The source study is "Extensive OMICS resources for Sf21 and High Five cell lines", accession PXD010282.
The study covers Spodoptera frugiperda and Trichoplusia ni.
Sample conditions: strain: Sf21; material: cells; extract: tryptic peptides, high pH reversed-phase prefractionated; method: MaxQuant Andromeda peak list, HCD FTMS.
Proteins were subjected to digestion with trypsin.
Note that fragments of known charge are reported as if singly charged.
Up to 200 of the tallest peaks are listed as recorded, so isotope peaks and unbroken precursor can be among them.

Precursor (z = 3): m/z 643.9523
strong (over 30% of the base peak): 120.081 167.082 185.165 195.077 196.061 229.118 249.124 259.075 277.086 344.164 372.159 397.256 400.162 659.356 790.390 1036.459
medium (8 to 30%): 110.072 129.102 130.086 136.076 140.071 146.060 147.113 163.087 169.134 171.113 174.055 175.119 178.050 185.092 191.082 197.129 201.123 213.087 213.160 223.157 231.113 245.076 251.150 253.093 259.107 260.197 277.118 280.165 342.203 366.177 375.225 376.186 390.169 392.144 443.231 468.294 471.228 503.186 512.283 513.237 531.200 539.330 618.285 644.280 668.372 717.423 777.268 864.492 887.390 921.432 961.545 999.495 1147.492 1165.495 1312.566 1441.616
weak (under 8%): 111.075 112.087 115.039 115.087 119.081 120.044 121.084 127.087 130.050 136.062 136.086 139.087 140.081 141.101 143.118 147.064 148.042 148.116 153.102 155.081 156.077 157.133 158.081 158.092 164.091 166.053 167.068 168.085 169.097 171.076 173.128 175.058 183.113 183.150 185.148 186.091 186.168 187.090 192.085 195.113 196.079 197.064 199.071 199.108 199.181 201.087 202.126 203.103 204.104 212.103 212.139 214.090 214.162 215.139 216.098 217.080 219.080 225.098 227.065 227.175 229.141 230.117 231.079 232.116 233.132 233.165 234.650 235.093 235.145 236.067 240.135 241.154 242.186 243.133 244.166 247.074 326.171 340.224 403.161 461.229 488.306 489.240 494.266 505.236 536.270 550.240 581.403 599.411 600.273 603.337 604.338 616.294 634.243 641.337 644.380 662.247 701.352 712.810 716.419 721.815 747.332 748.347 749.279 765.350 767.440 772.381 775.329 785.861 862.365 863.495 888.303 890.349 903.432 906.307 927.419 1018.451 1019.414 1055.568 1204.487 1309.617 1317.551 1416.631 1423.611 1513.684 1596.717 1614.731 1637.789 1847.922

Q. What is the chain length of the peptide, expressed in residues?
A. Residues: 15.

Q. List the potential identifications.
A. EM(ox)IVEFEDMMFDHLK 99%

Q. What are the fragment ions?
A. 147.113 -> y(1) | 260.197 -> y(2) | 397.256 -> y(3) | 512.283 -> y(4) | 659.356 -> y(5) | 790.390 -> y(6) | 921.432 -> y(7) | 1036.459 -> y(8) | 1165.495 -> y(9) | 1312.566 -> y(10) | 1441.616 -> y(11) | 277.086 -> b(2) | 390.169 -> b(3) | 489.240 -> b(4) | 618.285 -> b(5) | 765.350 -> b(6) | 129.102 -> y(1)-H2O | 130.086 -> y(1)-NH3 | 242.186 -> y(2)-H2O | 641.337 -> y(5)-H2O | 772.381 -> y(6)-H2O | 1018.451 -> y(8)-H2O | 1147.492 -> y(9)-H2O | 1423.611 -> y(11)-H2O | 213.087 -> b(2)-CH4SO | 259.075 -> b(2)-H2O | 326.171 -> b(3)-CH4SO | 372.159 -> b(3)-H2O | 471.228 -> b(4)-H2O | 600.273 -> b(5)-H2O | 701.352 -> b(6)-CH4SO | 747.332 -> b(6)-H2O | 185.165 -> internal IV-CO | 201.123 -> internal VE-CO | 213.160 -> internal IV | 217.080 -> internal ED-CO | 219.080 -> internal DM-CO | 223.157 -> internal HL-CO | 225.098 -> internal DH-CO | 227.065 -> internal ED-H2O | 229.118 -> internal VE | 245.076 -> internal ED | 247.074 -> internal DM | 249.124 -> internal EF-CO | 251.150 -> internal HL | 253.093 -> internal DH | 259.107 -> internal EF-H2O | 277.118 -> internal EF | 342.203 -> internal IVE | 366.177 -> internal DHL | 376.186 -> internal VEF | 392.144 -> internal FED | 400.162 -> internal FDH | 531.200 -> internal MFDH | 110.072 -> H immonium | 120.081 -> F immonium | 111.075 -> H immonium iso1 | 121.084 -> F immonium iso1 | 148.116 -> y(1) iso1 | 186.168 -> internal IV-CO iso1 | 202.126 -> internal VE-CO iso1 | 214.090 -> b(2)-CH4SO iso1 | 214.162 -> internal IV iso1

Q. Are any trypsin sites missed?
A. Zero missed sites.